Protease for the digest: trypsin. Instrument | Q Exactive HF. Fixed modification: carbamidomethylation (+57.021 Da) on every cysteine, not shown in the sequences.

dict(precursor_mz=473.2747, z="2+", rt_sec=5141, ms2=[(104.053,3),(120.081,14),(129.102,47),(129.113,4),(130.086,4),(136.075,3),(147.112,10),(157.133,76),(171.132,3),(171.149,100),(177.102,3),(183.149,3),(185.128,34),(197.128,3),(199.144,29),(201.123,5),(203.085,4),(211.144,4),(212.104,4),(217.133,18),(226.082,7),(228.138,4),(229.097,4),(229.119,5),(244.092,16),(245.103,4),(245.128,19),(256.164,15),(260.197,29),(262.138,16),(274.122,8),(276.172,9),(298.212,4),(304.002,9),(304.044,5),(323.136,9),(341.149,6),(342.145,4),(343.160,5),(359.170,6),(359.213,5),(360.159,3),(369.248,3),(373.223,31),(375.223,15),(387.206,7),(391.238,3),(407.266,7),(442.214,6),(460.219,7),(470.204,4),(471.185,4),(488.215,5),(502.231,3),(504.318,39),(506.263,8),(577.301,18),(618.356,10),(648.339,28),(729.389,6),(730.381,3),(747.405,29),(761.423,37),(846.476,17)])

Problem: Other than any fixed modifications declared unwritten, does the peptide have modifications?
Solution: Negative.

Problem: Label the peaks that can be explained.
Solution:
Imm-M	104.05
y1-H2O+	129.10
y1-NH3+	130.09
y1+	147.11
a2+	157.13
b2+	185.13
LAA internal	256.16
y2+	262.14
AAM internal	274.12
b3+	298.21
MLD internal	360.16
b4+	369.25
y3+	375.22
LAAM internal	387.21
y4+	506.26
y5+	577.30
y6+	648.34
y7+	761.42

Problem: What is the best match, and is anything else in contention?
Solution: AILAAMLDK
ID confidence: 99%
Alternatives: n/a

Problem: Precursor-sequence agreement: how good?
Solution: Expected m/z 473.2755; deviation -1.7 ppm.

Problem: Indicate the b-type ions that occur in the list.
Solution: b2, b3 and b4.

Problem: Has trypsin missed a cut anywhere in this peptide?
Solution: No, none.

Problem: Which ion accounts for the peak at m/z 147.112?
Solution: Identity of m/z 147.112: y1+ - the last residue (K), charge 1+.